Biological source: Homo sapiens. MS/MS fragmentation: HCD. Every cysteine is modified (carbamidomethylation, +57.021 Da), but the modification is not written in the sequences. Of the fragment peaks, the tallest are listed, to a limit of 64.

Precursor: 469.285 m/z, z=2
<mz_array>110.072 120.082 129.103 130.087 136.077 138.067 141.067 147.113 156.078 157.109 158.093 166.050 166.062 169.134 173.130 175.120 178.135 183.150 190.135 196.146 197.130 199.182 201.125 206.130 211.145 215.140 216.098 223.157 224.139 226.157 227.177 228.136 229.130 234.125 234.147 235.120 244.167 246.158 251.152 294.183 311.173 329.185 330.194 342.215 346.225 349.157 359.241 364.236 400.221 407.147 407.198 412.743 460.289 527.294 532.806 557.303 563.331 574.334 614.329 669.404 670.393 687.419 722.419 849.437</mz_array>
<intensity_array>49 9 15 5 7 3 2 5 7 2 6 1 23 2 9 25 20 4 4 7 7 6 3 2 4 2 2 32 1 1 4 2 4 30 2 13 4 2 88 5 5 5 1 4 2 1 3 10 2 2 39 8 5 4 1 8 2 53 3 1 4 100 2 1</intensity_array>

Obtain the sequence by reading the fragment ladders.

The precursor is at m/z 469.285, its charge is 2+, and its neutral mass is 936.555 Da.

The y series goes from the C-terminus, and its starting value is water plus a proton (19.018):
y1 175.120: +156.102 = R
y2 246.158: +71.038 = A
y3 359.241: +113.083 = L/I
y4 460.289: +101.048 = T
y5 574.334: +114.045 = N
y6 687.419: +113.085 = L/I
Difference between MH+ and the last y ion: 250.14 = perhaps H + L/I (order unknown)

Stepping through the b ions from the N-terminus, beginning from a proton (1.007):
b2 251.152: +250.145 = perhaps H + L/I (order unknown)
b3 364.236: +113.084 = L/I

The steps fix {250.145}LNTLAR, where a mass stands for residues that they leave open. Leu and Ile weigh the same, so both are written L.

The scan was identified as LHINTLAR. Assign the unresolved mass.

The gap of 250.145 is LH, calculated 250.143.
Total: 936.550 Da calculated, 936.555 Da from the precursor.

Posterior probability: 99%
Explained peaks:
687.419	y6
251.152	b2
574.334	y5
110.072	Imm-H
223.157	a2
175.120	y1
364.236	b3
557.303	y5-NH3
412.743	y7++
197.130	int(TL-H2O)
158.093	y1-NH3
329.185	int(INT)
460.289	y4
311.173	int(INT-H2O)
670.393	y6-NH3
229.130	y2-NH3
342.215	y3-NH3
359.241	y3
246.158	y2
215.140	int(TL)
400.221	int(NTLA)
346.225	b3-H2O
216.098	int(NT)
157.109	y1-H2O
228.136	int(IN)
669.404	y6-H2O